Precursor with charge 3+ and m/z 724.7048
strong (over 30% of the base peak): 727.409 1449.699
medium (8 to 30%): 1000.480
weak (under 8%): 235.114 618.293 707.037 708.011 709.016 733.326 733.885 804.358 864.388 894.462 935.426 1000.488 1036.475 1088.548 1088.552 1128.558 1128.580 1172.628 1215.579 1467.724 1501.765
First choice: SQNKILTTASGAPVADNQNSR - fairly high
Modifications: none
Chemical formula: C88H150N30O34
Monoisotopic mass: 2171.0931 Da
Error: -0.2 ppm
Share of listed intensity explained: 18%
Bonds covered: 6 of 20
Annotated peaks: 618.293 (y5+), 733.326 (y6+), 804.358 (y7+), 1000.480 (y9+), 1128.558 (y11+), 1215.579 (y12+), 1172.628 (b12+)

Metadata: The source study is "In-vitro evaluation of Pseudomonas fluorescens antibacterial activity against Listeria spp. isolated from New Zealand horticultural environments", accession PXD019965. Organism of origin: Pseudomonas fluorescens. Pseudomonas fluorescens isolates from an apple packhouse that inhibit Listeria on solid media were profiled by whole-cell lysate proteomics to compare secretion system proteins, especially the type VI secretion system, among strains. Four strains were analysed. Conditions of this sample: material: cells; medium: BHI broth; time: 24 h growth; extract: whole-cell lysate, tryptic digest. Digestion: trypsin. Acquired on TripleTOF 6600.